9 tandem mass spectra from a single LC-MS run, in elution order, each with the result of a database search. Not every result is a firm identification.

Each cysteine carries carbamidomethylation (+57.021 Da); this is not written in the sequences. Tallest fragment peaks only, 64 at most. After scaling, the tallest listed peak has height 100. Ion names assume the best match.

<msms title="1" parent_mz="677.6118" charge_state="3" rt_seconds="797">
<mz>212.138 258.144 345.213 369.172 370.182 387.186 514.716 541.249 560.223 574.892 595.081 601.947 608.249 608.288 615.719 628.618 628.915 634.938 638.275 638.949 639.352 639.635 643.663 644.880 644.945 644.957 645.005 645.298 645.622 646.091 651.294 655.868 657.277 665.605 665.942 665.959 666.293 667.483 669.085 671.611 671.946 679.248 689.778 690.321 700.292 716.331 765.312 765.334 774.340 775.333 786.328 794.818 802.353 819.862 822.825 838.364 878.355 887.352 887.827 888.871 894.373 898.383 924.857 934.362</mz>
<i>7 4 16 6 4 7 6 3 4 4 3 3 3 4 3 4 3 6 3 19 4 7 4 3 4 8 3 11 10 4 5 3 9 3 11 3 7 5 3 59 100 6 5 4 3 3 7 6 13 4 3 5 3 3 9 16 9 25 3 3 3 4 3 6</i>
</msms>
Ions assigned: 671.95 parent-NH3+++; 671.61 parent-H2O+++; 887.35 y15++; 345.21 y3; 838.36 y15-H3PO4++; 822.83 y14++; 878.36 y15-H2O++; 657.28 y11++; 644.96 parent-H3PO4+++; 387.19 b3; 765.31 y13++; 934.36 b16-NH3++; 514.72 y8++; 369.17 b3-H2O; 794.82 b14-H3PO4++; 608.29 y11-H3PO4++; 258.14 b2; 716.33 y13-H3PO4++
Ranked matches:
1. EKEDTDVADGCRET[Phospho]PTK 0.90
Species: Homo sapiens

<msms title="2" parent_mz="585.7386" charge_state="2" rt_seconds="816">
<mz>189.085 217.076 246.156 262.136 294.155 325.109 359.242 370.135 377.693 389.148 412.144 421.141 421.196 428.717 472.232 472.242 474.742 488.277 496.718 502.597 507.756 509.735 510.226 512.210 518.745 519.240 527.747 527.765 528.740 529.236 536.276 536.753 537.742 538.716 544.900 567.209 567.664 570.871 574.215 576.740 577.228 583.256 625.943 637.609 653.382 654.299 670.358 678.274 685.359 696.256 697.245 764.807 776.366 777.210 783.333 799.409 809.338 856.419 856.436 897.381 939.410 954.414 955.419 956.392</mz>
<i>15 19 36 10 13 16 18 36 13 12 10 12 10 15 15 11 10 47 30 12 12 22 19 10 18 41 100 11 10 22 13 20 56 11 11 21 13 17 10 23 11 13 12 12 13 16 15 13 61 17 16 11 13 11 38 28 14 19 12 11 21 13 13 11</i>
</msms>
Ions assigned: 685.36 y6-H3PO4; 488.28 y4; 783.33 y6; 370.14 b4-H2O; 246.16 y2; 799.41 y7-H3PO4; 576.74 parent-H2O++; 536.75 parent-H3PO4++; 856.42 y8-H3PO4; 359.24 y3; 428.72 y8-H3PO4++; 189.09 a2; 472.23 y9-H3PO4++; 955.42 y8 M+1; 954.41 y8; 577.23 parent-NH3++; 897.38 y7; 512.21 y9-H2O++
Ranked matches:
1. ESGNS[Phospho]QELAR 0.99
Species: Homo sapiens

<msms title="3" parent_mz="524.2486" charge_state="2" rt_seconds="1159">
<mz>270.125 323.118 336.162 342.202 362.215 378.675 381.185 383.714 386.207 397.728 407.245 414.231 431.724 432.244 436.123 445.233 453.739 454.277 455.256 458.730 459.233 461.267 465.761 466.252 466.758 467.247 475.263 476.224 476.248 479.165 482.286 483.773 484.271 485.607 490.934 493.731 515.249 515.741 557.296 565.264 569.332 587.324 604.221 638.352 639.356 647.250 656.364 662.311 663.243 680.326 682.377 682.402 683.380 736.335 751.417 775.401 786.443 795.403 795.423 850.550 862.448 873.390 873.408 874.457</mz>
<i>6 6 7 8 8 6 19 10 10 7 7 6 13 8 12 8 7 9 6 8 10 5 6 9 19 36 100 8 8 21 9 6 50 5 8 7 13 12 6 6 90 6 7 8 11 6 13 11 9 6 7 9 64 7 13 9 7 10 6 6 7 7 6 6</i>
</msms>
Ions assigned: 475.26 parent-H3PO4++; 569.33 y5; 515.25 parent-H2O++; 515.74 parent-NH3++; 662.31 b7-H3PO4; 775.40 b8-H3PO4; 663.24 b6; 454.28 y4-H2O; 873.39 b8; 565.26 b6-H3PO4; 455.26 y4-NH3; 795.42 y7
Ranked matches:
1. AT[Phospho]EPPSPLR 0.90
Species: Homo sapiens

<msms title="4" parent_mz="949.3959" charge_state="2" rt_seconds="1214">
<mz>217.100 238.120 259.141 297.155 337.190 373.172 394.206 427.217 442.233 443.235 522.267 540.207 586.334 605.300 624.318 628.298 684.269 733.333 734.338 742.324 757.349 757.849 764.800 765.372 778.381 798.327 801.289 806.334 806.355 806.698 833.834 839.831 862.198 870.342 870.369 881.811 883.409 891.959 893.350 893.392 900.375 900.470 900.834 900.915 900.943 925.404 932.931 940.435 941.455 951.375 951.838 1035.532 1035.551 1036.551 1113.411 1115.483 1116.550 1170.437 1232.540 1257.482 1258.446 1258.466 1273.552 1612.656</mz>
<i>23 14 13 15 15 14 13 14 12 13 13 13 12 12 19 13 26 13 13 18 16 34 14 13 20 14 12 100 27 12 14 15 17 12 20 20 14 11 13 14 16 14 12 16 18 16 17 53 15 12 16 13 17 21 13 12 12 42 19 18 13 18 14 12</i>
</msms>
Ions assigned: 806.33 y16++; 1170.44 y11; 684.27 y6; 870.37 y18++; 1257.48 y12; 757.35 y16-H3PO4++; 297.16 internal-AGAP; 540.21 y4; 1113.41 y10; 442.23 y4-H3PO4; 870.34 y8
Ranked matches:
1. SAGAPASVSGQDADGSTS[Phospho]PR 0.70
2. SAGAPASVSGQDADGST[Phospho]SPR 0.10
3. SAGAPASVSGQDADGS[Phospho]TSPR 0.10
Positional isomers that this scan does not fully resolve.
Species: Homo sapiens

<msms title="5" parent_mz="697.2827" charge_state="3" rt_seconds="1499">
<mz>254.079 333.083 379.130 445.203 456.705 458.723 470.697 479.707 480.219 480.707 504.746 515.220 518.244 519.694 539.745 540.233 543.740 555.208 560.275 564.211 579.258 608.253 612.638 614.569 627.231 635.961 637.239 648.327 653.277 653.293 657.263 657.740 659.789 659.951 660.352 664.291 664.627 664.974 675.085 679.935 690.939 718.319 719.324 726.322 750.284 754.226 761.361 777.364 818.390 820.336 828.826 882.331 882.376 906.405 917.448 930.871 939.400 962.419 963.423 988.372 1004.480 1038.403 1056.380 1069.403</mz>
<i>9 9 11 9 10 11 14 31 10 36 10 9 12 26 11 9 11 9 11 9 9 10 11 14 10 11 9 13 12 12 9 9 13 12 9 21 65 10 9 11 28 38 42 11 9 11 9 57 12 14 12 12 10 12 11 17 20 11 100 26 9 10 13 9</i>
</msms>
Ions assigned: 963.42 y9; 664.63 parent-H3PO4+++; 777.36 y7; 479.71 b9-H3PO4++; 519.69 b9-H2O++; 1056.38 b9; 648.33 y6; 653.28 y13-H3PO4++; 906.41 y8; 543.74 b11-H3PO4++; 608.25 b12-H3PO4++; 515.22 b10-H3PO4++; 445.20 b4; 564.21 b10++; 555.21 b10-H2O++; 750.28 y14-NH3++
Ranked matches:
1. KDSNELS[Phospho]DSAGEEDSADLK 0.80
2. KDSNELSDS[Phospho]AGEEDSADLK 0.05
Positional isomers that this scan does not fully resolve.
Species: Homo sapiens

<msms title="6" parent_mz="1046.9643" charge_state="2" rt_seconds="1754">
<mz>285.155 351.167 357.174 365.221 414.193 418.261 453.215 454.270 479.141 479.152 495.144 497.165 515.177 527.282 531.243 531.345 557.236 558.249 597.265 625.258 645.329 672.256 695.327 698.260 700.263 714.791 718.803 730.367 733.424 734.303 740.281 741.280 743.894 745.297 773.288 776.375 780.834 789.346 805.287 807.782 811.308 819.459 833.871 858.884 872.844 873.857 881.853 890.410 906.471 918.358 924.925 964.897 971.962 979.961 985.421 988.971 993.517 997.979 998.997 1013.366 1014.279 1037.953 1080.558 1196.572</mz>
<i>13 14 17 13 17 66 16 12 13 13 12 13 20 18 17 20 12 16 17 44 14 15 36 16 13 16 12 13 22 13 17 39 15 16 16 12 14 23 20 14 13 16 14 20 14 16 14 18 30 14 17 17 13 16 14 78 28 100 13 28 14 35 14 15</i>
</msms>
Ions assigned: 997.98 parent-H3PO4++; 418.26 y4; 625.26 b5; 1037.95 parent-H2O++; 906.47 y9; 993.52 y10; 1013.37 b9; 789.35 b16-H3PO4++; 531.35 y5; 890.41 y18-H3PO4++; 527.28 b5-H3PO4; 924.93 b19-H3PO4++; 964.90 b19-H2O++; 740.28 b6; 414.19 b4-H3PO4; 819.46 y8; 773.29 b15-NH3++; 672.26 b13-H2O++; 881.85 b17++; 1080.56 y11; 872.84 b17-H2O++; 811.31 b7; 285.16 b3-H3PO4; 495.14 b4-NH3
Ranked matches:
1. KSS[Phospho]ELDASDSSSSSNLSLAK 0.65
2. KS[Phospho]SELDASDSSSSSNLSLAK 0.30
Positional isomers that this scan does not fully resolve.
Species: Homo sapiens

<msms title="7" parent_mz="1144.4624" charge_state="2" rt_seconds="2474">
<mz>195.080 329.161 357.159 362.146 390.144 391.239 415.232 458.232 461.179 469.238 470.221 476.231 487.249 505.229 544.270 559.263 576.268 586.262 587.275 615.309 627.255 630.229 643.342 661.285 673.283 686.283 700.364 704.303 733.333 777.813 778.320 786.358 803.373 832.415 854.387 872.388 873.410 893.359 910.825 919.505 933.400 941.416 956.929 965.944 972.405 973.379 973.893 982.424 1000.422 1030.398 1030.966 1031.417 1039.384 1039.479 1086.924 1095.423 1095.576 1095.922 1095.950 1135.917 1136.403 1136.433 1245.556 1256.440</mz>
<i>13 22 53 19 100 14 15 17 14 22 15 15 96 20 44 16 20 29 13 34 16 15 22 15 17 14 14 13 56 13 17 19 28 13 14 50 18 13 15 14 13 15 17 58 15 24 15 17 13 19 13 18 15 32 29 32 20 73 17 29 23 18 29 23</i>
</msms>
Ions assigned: 390.14 b3; 487.25 y4; 733.33 b6; 357.16 internal-CPV; 872.39 y8; 544.27 internal-PVFAE; 615.31 y6; 586.26 b5; 1256.44 y11; 643.34 internal-PVFAEV; 469.24 y4-H2O; 786.36 b7-H2O; 362.15 a3; 941.42 y9-H3PO4; 1039.38 y9; 470.22 y4-NH3; 415.23 internal-PVFA; 854.39 y8-H2O; 933.40 b8
Ranked matches:
1. TQCPVFAEVGCS[Phospho]PCGAPDQK 0.90
Species: Homo sapiens

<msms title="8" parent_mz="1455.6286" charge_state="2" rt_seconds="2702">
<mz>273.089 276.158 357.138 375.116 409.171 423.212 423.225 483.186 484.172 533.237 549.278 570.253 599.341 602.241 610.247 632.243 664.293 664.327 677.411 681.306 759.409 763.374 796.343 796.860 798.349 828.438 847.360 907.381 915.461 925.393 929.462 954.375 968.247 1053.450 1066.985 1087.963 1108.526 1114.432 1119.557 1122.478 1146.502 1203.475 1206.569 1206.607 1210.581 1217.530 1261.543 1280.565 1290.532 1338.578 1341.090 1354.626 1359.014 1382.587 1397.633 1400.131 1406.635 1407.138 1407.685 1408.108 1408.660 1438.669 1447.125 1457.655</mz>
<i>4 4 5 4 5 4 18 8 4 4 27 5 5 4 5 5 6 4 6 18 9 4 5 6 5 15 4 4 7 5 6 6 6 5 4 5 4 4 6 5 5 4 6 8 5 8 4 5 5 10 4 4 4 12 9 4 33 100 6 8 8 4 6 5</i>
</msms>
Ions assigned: 1407.14 parent-H3PO4++ M+1; 1406.64 parent-H3PO4++; 549.28 b5; 423.23 y3; 681.31 y5; 828.44 b8-H3PO4; 1382.59 b24++; 1338.58 y23++; 759.41 b7; 1217.53 b11; 1206.61 b12-H3PO4; 915.46 b9-H3PO4; 664.29 y5-NH3; 1447.13 parent-NH3++; 1119.56 b11-H3PO4; 796.34 y6; 1053.45 b10-NH3; 907.38 y7-NH3; 847.36 y14++; 276.16 y2
Ranked matches:
1. SFGTRPLS[Phospho]SGFSPEEAQQQDEEFEK 0.60
2. SFGTRPLSS[Phospho]GFSPEEAQQQDEEFEK 0.35
Positional isomers that this scan does not fully resolve.
Species: Homo sapiens

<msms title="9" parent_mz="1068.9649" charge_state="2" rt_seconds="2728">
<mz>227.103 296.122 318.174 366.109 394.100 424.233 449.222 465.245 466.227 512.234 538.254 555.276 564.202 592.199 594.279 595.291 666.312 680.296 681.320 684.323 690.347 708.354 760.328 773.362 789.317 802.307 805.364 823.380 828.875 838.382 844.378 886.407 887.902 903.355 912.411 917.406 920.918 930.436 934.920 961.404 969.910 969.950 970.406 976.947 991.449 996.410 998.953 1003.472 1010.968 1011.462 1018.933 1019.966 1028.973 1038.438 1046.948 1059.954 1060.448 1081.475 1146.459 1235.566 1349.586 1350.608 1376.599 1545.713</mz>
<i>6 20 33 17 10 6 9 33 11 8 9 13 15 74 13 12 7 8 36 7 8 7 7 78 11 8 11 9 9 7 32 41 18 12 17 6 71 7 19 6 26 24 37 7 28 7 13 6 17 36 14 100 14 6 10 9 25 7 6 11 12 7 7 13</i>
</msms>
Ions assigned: 1019.97 parent-H3PO4++; 773.36 y13++; 592.20 b5; 920.92 y16-H3PO4++; 886.41 y15++; 970.41 y16++ M+1; 681.32 y6; 318.17 y3; 465.25 y4; 844.38 y7; 991.45 y8; 969.91 y16++; 1060.45 parent-NH3++; 366.11 b3; 564.20 a5; 1545.71 y13; 555.28 internal-PVDKD; 594.28 y5; 903.36 b8; 1349.59 y11; 805.36 b8-H3PO4; 394.10 internal-S[Phospho]PE; 828.88 y14-H2O++; 1059.95 parent-H2O++; 690.35 b7-H3PO4; 1146.46 b10; 227.10 internal-PE; 961.40 y16-NH3++
Ranked matches:
1. TPS[Phospho]PEPVDKDFYSEFGNK 0.98
Species: Homo sapiens

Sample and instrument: The sample is from Homo sapiens. Tissue ground in liquid nitrogen, Triton X-100 lysis, TCA precipitation, trypsin digestion; IMAC phosphopeptide enrichment for phosphoproteome; nanoElute nanoLC on 25 cm C18 column, timsTOF Pro in PASEF mode. Digestion enzyme: trypsin.